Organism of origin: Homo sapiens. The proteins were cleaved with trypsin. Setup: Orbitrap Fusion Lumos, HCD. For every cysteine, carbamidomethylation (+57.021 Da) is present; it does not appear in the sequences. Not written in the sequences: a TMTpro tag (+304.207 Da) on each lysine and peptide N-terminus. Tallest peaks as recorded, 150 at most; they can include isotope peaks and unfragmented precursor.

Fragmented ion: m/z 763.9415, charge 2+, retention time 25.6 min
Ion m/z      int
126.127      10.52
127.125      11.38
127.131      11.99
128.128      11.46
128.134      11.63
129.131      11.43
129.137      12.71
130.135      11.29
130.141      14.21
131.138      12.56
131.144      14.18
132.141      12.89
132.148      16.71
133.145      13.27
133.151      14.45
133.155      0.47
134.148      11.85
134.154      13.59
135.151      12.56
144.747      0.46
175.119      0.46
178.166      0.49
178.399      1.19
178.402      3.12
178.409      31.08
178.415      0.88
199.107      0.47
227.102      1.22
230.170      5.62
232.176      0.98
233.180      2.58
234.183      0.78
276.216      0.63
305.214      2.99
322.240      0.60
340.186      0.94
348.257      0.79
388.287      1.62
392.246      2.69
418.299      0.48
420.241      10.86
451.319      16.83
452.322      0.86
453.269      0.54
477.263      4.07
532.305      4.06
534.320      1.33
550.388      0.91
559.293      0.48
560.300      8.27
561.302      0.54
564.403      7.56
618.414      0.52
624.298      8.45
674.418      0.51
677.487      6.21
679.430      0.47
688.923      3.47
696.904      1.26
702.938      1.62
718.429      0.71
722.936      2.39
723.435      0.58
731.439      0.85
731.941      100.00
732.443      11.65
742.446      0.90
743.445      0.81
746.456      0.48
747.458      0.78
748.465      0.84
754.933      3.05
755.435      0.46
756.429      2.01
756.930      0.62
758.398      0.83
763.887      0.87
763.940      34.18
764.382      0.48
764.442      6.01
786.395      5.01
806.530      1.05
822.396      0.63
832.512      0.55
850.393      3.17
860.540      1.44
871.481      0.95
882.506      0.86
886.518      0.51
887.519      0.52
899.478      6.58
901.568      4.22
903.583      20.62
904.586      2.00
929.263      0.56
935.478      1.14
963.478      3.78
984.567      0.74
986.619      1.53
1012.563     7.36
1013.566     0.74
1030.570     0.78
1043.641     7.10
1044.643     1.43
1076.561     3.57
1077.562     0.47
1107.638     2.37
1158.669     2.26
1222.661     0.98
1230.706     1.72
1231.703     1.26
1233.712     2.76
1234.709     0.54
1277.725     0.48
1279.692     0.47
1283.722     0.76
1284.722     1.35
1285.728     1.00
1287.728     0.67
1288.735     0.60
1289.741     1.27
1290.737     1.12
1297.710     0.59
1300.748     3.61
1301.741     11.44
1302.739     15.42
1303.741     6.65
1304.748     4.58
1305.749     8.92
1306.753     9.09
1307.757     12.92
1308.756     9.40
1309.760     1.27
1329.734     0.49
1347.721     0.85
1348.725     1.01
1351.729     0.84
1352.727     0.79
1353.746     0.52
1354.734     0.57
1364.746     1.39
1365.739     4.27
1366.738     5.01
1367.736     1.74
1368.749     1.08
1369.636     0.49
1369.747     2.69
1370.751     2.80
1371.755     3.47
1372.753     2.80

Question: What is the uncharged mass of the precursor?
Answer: 1525.868 Da, the result of (m/z minus 1.00728) times 2.

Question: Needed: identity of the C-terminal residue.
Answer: K = lysine.

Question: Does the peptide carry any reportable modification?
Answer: Yes. The peptide carries the following: oxidation on M3.

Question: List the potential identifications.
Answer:
* DGM[Oxidation]PELLK | 0.99

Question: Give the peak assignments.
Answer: reporter ion (126.127) | reporter ion (127.125) | reporter ion (127.131) | reporter ion (128.128) | reporter ion (128.134) | reporter ion (129.131) | reporter ion (129.137) | reporter ion (130.135) | reporter ion (130.141) | reporter ion (131.138) | reporter ion (131.144) | reporter ion (132.141) | reporter ion (132.148) | reporter ion (133.145) | reporter ion (133.151) | reporter ion (133.155) | reporter ion (134.148) | reporter ion (134.154) | reporter ion (135.151) | whole tag (305.214) | int. PEL (340.186) | a1 (392.246) | b1 (420.241) | y1 (451.319) | y1 13C (452.322) | int. PELL (453.269) | b2 (477.263) | b3-64 (560.300) | b3-64 13C (561.302) | y2 (564.403) | b3 (624.298) | y3 (677.487) | parent-64(2+) (731.941) | parent-64(2+) 13C (732.443) | parent-18(2+) (754.933) | parent-18(2+) 13C (755.435) | parent(2+) (763.940) | parent(2+) 13C (764.442) | b5-64 (786.395) | y4 (806.530) | a5 (822.396) | b5 (850.393) | b6-64 (899.478) | y5 (903.583) | y5 13C (904.586) | a6 (935.478) | b6 (963.478) | y6-64 (986.619) | b7-64 (1012.563) | b7-64 13C (1013.566) | y7-64 (1043.641) | y7-64 13C (1044.643) | b7 (1076.561) | b7 13C (1077.562) | y7 (1107.638)

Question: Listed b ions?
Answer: b1, b2, b3, b5, b6 and b7.

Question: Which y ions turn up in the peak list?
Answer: y1, y2, y3, y4, y5 and y7.

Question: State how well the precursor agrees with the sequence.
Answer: Calculated m/z: 763.9408; error: +0.9 ppm.

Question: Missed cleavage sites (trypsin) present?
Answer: None were missed.